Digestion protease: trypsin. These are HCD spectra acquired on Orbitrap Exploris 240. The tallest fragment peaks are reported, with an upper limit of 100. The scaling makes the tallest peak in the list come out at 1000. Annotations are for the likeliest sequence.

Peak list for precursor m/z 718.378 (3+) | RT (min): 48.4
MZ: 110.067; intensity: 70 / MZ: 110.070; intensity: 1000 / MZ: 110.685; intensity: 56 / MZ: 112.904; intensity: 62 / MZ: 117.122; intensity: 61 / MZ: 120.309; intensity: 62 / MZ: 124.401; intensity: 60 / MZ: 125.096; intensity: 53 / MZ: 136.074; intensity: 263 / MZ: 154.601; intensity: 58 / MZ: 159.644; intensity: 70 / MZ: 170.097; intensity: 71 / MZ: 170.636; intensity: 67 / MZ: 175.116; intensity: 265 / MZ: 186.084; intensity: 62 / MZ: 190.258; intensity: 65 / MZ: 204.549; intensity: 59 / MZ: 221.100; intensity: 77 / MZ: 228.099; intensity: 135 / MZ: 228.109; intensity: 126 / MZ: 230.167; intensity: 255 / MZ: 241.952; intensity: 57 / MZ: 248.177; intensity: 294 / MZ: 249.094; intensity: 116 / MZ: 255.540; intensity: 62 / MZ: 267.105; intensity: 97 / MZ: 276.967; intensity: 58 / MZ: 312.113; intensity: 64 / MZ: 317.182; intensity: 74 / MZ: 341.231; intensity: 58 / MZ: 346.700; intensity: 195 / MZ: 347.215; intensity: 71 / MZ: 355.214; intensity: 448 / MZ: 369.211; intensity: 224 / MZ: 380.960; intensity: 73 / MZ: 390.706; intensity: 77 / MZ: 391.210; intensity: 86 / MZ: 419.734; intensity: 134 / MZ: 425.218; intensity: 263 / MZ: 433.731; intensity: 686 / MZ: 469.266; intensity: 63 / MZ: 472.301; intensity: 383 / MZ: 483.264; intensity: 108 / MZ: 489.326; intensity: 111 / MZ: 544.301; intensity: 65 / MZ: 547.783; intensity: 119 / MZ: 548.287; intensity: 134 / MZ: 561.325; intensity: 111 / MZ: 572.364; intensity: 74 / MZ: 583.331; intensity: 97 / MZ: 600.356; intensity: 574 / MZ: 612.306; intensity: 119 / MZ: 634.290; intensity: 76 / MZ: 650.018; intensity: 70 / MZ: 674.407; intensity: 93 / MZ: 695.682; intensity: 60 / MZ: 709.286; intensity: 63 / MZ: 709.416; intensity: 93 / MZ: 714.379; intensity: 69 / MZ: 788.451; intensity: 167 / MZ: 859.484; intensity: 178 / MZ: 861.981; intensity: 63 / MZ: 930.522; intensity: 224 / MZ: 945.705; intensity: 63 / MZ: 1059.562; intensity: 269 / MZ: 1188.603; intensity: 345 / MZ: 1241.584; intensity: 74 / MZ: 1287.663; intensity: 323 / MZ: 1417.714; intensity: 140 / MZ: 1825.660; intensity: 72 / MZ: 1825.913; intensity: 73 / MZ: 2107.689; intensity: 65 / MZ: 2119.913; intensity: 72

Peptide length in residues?
Length: 17 residues.

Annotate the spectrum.
175.116 is y1; 561.325 is y5; 674.407 is y6; 788.451 is y7; 859.484 is y8; 930.522 is y9; 1059.562 is y10; 1188.603 is y11; 1287.663 is y12; 472.301 is b2; 600.356 is b3; 369.211 is b4²⁺; 433.731 is b5²⁺; 483.264 is b6²⁺; 547.783 is b7²⁺; 612.306 is b8²⁺; 544.301 is y5-NH3; 583.331 is b3-NH3; 425.218 is b5-NH3²⁺; 572.364 is a3; 186.084 is int. AN; 249.094 is int. HE-H2O; 267.105 is int. HE; 110.070 is imm(H); 230.167 is intact tag; 548.287 is b7²⁺+i

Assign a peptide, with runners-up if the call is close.
NK(+229.16)QHEVEEAANILTATR, secure

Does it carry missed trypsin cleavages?
n = 1; after K2.

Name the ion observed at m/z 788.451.
That peak, m/z 788.451, is y7: the last 7 residues (NILTATR), charge 1+.